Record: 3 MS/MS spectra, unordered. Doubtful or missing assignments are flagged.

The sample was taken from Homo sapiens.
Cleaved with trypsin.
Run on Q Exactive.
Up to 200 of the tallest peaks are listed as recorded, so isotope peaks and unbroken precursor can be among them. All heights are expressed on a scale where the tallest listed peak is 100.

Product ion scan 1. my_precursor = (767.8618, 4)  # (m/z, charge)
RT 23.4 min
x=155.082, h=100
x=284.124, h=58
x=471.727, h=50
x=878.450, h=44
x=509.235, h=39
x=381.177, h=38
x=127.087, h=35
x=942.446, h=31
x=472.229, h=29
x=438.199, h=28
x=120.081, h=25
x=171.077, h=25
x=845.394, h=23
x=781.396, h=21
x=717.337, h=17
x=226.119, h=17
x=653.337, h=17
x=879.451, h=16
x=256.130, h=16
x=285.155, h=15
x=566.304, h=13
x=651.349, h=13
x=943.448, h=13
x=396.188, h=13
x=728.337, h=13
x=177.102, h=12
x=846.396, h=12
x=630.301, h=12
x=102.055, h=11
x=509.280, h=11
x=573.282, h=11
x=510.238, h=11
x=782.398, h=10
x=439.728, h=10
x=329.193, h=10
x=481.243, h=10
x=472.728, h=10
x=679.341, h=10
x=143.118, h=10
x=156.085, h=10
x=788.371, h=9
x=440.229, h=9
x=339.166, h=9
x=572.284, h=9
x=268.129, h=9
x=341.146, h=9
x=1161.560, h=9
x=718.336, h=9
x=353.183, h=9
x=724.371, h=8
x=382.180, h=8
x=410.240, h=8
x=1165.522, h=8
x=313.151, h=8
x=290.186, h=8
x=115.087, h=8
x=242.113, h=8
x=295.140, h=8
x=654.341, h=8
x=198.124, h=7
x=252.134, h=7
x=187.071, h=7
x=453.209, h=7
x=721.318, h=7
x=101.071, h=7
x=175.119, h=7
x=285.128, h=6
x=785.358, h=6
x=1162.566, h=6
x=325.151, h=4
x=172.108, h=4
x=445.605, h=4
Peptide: GLP[Oxidation]GPP[Oxidation]GAP[Oxidation]GPQGFQGPPGEPGEPGASGPM[Oxidation]GPR (prob. 0.25)
Labelled peaks:
- 284.124: internal PGE
- 471.727: y10^2
- 878.450: y10-64
- 509.235: internal P[Oxidation]GPP[Oxidation]GA
- 381.177: internal P[Oxidation]GPP[Oxidation]
- 942.446: y10
- 472.229: y10^2 13C
- 438.199: internal P[Oxidation]GPP[Oxidation]G
- 120.081: immonium F
- 845.394: y9
- 781.396: y9-64
- 717.337: y7
- 226.119: internal PGA
- 653.337: y7-64
- 879.451: y10-64 13C
- 566.304: y6-64
- 651.349: a8
- 943.448: y10 13C
- 396.188: internal P[Oxidation]GPQ
- 846.396: y9 13C
- 630.301: y6
- 102.055: immonium E
- 509.280: y5-64
- 573.282: y5
- 510.238: internal P[Oxidation]GPP[Oxidation]GA 13C
- 782.398: y9-64 13C
- 439.728: y10-64^2
- 329.193: y3
- 472.728: y10^2 13C2
- 679.341: b8
- 143.118: a2
- 788.371: y8
- 440.229: y10-64^2 13C
- 339.166: internal PP[Oxidation]GA
- 268.129: internal P[Oxidation]GP
- 341.146: internal GEPG
- 1161.560: y13-64
- 718.336: y7 13C
- 724.371: y8-64
- 382.180: internal P[Oxidation]GPP[Oxidation] 13C
- 313.151: internal PGAS
- 242.113: internal P[Oxidation]GA
- 654.341: y7-64 13C
- 252.134: internal GPP
- 453.209: internal P[Oxidation]GPQG
- 101.071: immonium Q
- 175.119: y1
- 285.128: internal PGE 13C
- 1162.566: y13-64 13C
- 325.151: internal GPP[Oxidation]G

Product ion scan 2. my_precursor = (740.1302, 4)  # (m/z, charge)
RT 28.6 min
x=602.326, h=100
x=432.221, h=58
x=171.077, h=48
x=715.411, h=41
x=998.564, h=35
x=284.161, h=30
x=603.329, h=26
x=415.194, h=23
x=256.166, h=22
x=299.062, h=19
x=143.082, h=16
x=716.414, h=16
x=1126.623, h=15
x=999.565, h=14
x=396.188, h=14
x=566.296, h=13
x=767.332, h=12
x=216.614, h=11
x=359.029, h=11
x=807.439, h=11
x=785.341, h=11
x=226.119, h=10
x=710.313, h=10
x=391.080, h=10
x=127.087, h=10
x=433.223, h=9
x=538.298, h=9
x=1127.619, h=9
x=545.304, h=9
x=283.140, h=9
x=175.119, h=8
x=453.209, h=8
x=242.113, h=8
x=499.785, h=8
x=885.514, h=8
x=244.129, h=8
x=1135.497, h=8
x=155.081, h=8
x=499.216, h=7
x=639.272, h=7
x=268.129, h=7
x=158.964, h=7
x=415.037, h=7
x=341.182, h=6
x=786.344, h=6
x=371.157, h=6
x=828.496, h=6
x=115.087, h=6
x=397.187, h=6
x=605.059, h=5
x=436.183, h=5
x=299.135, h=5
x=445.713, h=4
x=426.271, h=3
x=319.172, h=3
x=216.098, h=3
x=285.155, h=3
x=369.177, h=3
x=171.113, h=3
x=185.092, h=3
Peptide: GPSGEAGTAGPP[Oxidation]GTP[Oxidation]GPQGLLGAP[Oxidation]GILGLP[Oxidation]GSR (prob. 0.35)
Labelled peaks:
- 602.326: y6
- 432.221: y4
- 171.077: internal P[Oxidation]G
- 715.411: y7
- 998.564: y10
- 284.161: internal P[Oxidation]GI
- 603.329: y6 13C
- 415.194: y4-17
- 143.082: internal P[Oxidation]G-28
- 716.414: y7 13C
- 1126.623: y12
- 999.565: y10 13C
- 396.188: internal P[Oxidation]GPQ
- 566.296: internal P[Oxidation]GPQGL
- 767.332: b10-18
- 216.614: y4^2
- 785.341: b10
- 226.119: internal PQ
- 710.313: b9-18
- 127.087: a2
- 433.223: y4 13C
- 1127.619: y12 13C
- 545.304: y5
- 283.140: internal GPQ
- 175.119: y1
- 453.209: internal P[Oxidation]GPQG
- 242.113: b3
- 499.785: y10^2
- 885.514: y9
- 1135.497: b14-18
- 155.081: b2
- 499.216: b6
- 639.272: b8-18
- 268.129: internal GPP[Oxidation]
- 341.182: internal GLP[Oxidation]G
- 786.344: b10 13C
- 371.157: internal PSGE
- 828.496: y8
- 299.135: b4
- 319.172: y3
- 369.177: internal PP[Oxidation]GT
- 171.113: internal GL
- 185.092: internal PS

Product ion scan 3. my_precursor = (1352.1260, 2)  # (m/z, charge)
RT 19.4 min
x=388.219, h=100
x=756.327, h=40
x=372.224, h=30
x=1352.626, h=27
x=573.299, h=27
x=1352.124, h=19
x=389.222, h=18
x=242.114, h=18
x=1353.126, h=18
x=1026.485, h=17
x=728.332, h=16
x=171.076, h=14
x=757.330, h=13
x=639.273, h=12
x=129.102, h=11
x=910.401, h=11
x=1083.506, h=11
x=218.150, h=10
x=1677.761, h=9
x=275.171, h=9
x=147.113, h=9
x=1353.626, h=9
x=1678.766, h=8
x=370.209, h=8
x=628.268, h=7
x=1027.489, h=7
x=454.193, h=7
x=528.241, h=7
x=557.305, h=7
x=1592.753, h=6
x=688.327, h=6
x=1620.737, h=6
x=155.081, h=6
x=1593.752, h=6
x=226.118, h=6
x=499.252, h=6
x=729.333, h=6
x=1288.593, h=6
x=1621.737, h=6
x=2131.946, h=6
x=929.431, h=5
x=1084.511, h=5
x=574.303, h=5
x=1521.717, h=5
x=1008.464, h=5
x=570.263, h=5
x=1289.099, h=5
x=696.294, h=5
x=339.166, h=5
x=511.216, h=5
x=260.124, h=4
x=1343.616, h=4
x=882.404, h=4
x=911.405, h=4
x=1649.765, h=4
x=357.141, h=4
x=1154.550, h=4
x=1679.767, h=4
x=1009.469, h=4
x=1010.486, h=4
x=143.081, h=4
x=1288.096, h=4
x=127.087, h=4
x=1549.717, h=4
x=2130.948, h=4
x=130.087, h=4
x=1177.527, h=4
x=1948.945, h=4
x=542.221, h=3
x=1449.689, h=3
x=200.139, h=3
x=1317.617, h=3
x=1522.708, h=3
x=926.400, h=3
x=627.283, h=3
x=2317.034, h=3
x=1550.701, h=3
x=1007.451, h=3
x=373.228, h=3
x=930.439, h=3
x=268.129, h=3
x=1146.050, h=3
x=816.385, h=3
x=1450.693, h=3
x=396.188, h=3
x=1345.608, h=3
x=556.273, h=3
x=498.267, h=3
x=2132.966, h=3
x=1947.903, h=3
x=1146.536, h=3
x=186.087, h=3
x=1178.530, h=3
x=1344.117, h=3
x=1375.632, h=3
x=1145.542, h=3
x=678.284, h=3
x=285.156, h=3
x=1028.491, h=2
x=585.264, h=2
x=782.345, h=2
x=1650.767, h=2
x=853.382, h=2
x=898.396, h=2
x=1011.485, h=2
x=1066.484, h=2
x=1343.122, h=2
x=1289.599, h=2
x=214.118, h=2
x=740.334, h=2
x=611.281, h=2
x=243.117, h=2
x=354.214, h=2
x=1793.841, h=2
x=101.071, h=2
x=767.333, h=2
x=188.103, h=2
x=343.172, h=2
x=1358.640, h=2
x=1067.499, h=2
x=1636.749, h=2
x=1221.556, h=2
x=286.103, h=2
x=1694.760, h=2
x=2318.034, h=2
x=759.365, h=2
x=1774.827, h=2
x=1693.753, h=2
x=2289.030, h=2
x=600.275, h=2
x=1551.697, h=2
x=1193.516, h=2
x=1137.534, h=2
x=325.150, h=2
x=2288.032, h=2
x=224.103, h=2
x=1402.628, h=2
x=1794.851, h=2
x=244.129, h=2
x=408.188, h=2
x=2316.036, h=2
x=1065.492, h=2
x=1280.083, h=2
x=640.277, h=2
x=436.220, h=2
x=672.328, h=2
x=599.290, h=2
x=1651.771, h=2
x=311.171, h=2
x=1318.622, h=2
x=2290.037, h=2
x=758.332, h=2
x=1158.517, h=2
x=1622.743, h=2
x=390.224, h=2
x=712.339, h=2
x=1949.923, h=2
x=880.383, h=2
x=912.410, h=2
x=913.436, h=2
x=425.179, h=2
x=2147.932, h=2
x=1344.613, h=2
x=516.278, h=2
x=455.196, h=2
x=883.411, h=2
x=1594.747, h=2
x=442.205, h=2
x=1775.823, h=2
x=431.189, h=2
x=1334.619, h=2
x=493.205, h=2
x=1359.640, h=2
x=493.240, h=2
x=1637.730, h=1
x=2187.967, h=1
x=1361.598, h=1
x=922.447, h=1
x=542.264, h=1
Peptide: GAP[Oxidation]GDRGEPGPP[Oxidation]GPAGFAGPP[Oxidation]GADGQP[Oxidation]GAK (prob. 0.70)
Labelled peaks:
- 388.219: y4
- 756.327: b8
- 1352.626: p^2 13C
- 573.299: y6
- 1352.124: p^2
- 389.222: y4 13C
- 242.114: b3
- 1353.126: p^2 13C2
- 1026.485: y11
- 728.332: a8
- 171.076: internal P[Oxidation]G
- 757.330: b8 13C
- 129.102: y1-18
- 910.401: b10
- 1083.506: y12
- 218.150: y2
- 1677.761: b19
- 275.171: y3
- 147.113: y1
- 1353.626: p^2 13C3
- 1678.766: b19 13C
- 370.209: y4-18
- 628.268: internal P[Oxidation]GDRGE
- 1027.489: y11 13C
- 454.193: internal PP[Oxidation]GAD
- 1592.753: a18
- 688.327: y7
- 1620.737: b18
- 155.081: internal PG
- 1593.752: a18 13C
- 226.118: internal GPA
- 499.252: y5-17
- 729.333: a8 13C
- 1288.593: y28^2 13C
- 1621.737: b18 13C
- 2131.946: b24 13C
- 929.431: y10
- 1084.511: y12 13C
- 574.303: y6 13C
- 1521.717: a17
- 1008.464: b23^2
- 570.263: b6
- 1289.099: y28^2 13C2
- 339.166: internal P[Oxidation]GPA
- 511.216: internal PP[Oxidation]GADG
- 1343.616: p-17^2
- 882.404: a10
- 911.405: b10 13C
- 1649.765: a19
- 357.141: internal AP[Oxidation]GD
- 1154.550: y13
- 1679.767: b19 13C2
- 143.081: internal P[Oxidation]G-28
- 1288.096: y28^2
- 127.087: internal PG-28
- 1549.717: b17
- 2130.948: b24
- 130.087: y1-17
- 1177.527: b13
- 542.221: internal P[Oxidation]GADGQ
- 200.139: y2-18
- 1317.617: a15
- 1522.708: a17 13C
- 627.283: b7
- 2317.034: b26 13C
- 1007.451: b11
- 930.439: y10 13C
- 268.129: internal GPP[Oxidation]
- 1146.050: y25^2 13C
- 816.385: y9
- 396.188: internal P[Oxidation]GPAG
- 1345.608: b15
- 556.273: y6-17
- 2132.966: b24 13C2
- 1947.903: y22
- 186.087: internal GQ
- 1178.530: b13 13C
- 1344.117: p-17^2 13C
- 1145.542: y25^2
- 1028.491: y11 13C2
- 1650.767: a19 13C
- 853.382: b9
- 1066.484: y12-17
- 1343.122: p-18^2
- 1289.599: y28^2 13C3
- 214.118: a3
- 243.117: b3 13C
- 1793.841: y20
- 101.071: a2
- 343.172: internal RGE
- 1358.640: y15
- 286.103: internal P[Oxidation]GD
- 2318.034: b26 13C2
- 759.365: y8
- 1774.827: b20
- 2289.030: a26 13C
- 325.150: internal GPP[Oxidation]G
- 2288.032: a26
- 224.103: b3-18
- 1402.628: b16
- 1794.851: y20 13C
- 2316.036: b26
- 1065.492: y12-18
- 436.220: internal PP[Oxidation]GPA
- 599.290: a7
- 1651.771: a19 13C2
- 1318.622: a15 13C
- 2290.037: a26 13C2
- 758.332: b8 13C2
- 1158.517: b26^2
- 1622.743: b18 13C2
- 390.224: y4 13C2
- 912.410: b10 13C2
- 1344.613: p-17^2 13C2
- 516.278: y5
- 455.196: internal PP[Oxidation]GAD 13C
- 883.411: a10 13C
- 1594.747: a18 13C2
- 442.205: internal P[Oxidation]GDR
- 1775.823: b20 13C
- 1359.640: y15 13C
- 493.240: internal PP[Oxidation]GPAG
- 2187.967: b25